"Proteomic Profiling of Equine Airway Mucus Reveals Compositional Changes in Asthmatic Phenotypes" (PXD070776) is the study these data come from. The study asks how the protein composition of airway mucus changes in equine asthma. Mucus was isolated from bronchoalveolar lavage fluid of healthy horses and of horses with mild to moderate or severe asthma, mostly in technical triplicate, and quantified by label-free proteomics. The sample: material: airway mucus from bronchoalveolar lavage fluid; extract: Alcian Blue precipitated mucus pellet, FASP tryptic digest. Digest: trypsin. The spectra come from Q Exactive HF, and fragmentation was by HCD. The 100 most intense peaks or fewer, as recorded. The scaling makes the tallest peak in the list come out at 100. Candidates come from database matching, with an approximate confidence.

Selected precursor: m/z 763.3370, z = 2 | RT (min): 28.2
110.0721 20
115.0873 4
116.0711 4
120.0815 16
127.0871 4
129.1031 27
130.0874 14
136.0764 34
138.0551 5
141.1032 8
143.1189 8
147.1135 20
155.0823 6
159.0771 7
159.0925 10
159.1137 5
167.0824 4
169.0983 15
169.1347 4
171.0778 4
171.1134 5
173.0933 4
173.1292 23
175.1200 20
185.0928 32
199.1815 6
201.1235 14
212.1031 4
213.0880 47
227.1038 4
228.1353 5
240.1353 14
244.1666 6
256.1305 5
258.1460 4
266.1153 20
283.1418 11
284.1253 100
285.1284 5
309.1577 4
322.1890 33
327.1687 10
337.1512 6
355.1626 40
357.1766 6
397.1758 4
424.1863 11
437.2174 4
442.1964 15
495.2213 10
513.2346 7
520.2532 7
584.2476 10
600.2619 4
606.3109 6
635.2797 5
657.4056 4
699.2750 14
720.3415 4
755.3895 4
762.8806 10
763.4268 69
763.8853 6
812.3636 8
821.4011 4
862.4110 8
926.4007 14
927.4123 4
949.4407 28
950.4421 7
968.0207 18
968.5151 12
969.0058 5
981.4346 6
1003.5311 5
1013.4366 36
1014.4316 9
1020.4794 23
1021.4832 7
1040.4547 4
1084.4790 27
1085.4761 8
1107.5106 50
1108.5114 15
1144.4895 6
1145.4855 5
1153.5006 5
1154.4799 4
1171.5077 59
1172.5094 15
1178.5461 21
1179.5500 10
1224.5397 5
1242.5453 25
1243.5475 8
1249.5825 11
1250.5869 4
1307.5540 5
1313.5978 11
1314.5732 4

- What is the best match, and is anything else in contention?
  {"DPAASASNLDM[Oxidation]DFR": 0.99}

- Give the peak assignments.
  F immonium 120.0815; internal-PA-28 141.1032; internal-AS 159.0771; internal-PA 169.0983; y1 175.1200; a2 185.0928; b2 213.0880; internal-NL 228.1353; internal-PAA 240.1353; a3 256.1305; b3-18 266.1153; b3 284.1253; b3 isotope 285.1284; y2 322.1890; a4 327.1687; b4-18 337.1512; b4 355.1626; b5-18 424.1863; y3 437.2174; b5 442.1964; b6-18 495.2213; b6 513.2346; y4-64 520.2532; y4 584.2476; b7 600.2619; y5-64 635.2797; y5 699.2750; y6 812.3636; y7-64 862.4110; y7 926.4007; y7 isotope 927.4123; y8-64 949.4407; y8-64 isotope 950.4421; y8 1013.4366; y8 isotope 1014.4316; y9-64 1020.4794; y9-64 isotope 1021.4832; y9 1084.4790; y9 isotope 1085.4761; y10-64 1107.5106; y10-64 isotope 1108.5114; y10-18 1153.5006; y10-17 1154.4799; y10 1171.5077; y10 isotope 1172.5094; y11-64 1178.5461; y11-64 isotope 1179.5500; y11-18 1224.5397; y11 1242.5453; y11 isotope 1243.5475; y12-64 1249.5825; y12-64 isotope 1250.5869; y12 1313.5978

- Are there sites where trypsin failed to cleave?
  Missed cleavages: none.

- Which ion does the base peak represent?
  m/z 284.1253 represents b3, namely the first 3 residues (DPA), charge 1+.

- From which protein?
  Phospholipid transfer protein (PLTP, F7CR03), residues 273 to 286.

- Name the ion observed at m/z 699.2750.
  The identity of the m/z 699.2750 peak is y5: the last 5 residues (DMDFR), charge 1+.